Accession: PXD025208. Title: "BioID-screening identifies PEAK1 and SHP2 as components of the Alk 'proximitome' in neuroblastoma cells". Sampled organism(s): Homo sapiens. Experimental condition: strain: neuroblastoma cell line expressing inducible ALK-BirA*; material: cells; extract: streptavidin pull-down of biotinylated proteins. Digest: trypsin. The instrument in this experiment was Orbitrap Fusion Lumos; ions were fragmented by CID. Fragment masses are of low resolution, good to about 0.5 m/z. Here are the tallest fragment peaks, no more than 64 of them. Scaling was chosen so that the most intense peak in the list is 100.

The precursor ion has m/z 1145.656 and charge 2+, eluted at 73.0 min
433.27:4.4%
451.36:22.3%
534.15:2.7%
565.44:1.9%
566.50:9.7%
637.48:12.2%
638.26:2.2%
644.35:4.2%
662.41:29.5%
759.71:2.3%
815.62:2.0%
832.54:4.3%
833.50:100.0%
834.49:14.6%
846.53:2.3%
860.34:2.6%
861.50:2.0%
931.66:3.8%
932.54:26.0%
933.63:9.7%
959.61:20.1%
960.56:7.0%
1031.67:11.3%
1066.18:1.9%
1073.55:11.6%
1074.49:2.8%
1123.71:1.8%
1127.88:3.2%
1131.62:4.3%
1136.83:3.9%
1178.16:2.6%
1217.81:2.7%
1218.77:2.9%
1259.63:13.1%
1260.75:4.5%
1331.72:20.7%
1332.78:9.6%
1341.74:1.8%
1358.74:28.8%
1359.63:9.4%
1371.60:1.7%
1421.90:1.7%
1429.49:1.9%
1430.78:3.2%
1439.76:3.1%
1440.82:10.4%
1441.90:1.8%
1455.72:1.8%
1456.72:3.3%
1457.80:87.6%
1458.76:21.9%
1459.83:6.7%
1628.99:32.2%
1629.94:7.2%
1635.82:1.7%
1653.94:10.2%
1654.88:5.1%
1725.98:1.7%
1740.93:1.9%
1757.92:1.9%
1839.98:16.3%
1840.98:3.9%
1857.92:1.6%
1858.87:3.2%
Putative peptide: [TMTpro]-QTQPTVNWVVPVADK[TMTpro], almost certain
Mods: a TMTpro tag on the N-terminus and a TMTpro tag on K15; Bonds covered: 10 of 14; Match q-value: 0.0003; Protein's organism: Homo sapiens; Precursor neutral mass: 2289.297 Da
Fragment assignments: y5 at 833.50, b10 at 1457.80, y12 at 1628.99, b3 at 662.41, b9 at 1358.74, y6 at 932.54, y1 at 451.36, b10 M+1 at 1458.76, y9 at 1331.72, b6 at 959.61, b14 at 1839.98, y5 M+1 at 834.49, b8 at 1259.63, y3 at 637.48, b7 at 1073.55, y7 at 1031.67, b10-NH3 at 1440.82, b12 at 1653.94, y6 M+1 at 933.63, y2 at 566.50, y9 M+1 at 1332.78, b9 M+1 at 1359.63, y12 M+1 at 1629.94, b6 M+1 at 960.56, b12 M+1 at 1654.88, b8 M+1 at 1260.75, a5 at 832.54, b3-H2O at 644.35, prec-H2O²⁺ at 1136.83, a6 at 931.66, y10 at 1430.78, b10-H2O at 1439.76, b7 M+1 at 1074.49, y8 at 1217.81, b5 at 860.34, b9-NH3 at 1341.74, b10-NH3 M+1 at 1441.90